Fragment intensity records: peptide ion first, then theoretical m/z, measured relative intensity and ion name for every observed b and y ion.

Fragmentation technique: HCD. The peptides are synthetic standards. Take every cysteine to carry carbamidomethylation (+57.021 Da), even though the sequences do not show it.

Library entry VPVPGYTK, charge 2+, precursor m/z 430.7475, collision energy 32
147.11 6 y1
197.13 33 b2
248.16 5 y2
283.15 8 y5^2
296.20 2 b3
381.21 8 y7^2
411.22 4 y3
468.25 5 y4
565.30 100 y5
664.37 11 y6
761.42 9 y7

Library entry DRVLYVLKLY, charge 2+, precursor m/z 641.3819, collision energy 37
182.08 18 y1
272.14 6 b2
295.17 17 y2
324.18 1 b5^2
371.20 3 b3
423.26 11 y3
484.29 6 b4
494.30 1 b8^2
550.84 44 b9^2
647.35 44 b5
746.42 91 b6
859.50 100 b7
987.60 45 b8

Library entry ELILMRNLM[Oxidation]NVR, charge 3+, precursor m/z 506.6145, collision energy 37
175.12 43 y1
243.13 32 b2
274.19 8 y2
388.23 19 y3
459.75 16 y7^2
525.27 73 y8^2
535.27 11 y4
581.81 100 y9^2
638.35 43 y10^2
648.35 5 y5
694.90 3 y11^2
762.39 8 y6

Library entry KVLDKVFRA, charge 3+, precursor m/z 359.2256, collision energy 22
228.17 2 b2
246.16 4 y2
246.65 24 y4^2
292.69 2 b5^2
310.70 27 y5^2
341.25 4 b3
342.23 8 b6^2
368.21 11 y6^2
393.22 100 y3
424.75 63 y7^2
456.28 18 b4
474.29 99 y8^2
492.29 46 y4
584.38 15 b5
620.39 5 y5
735.41 9 y6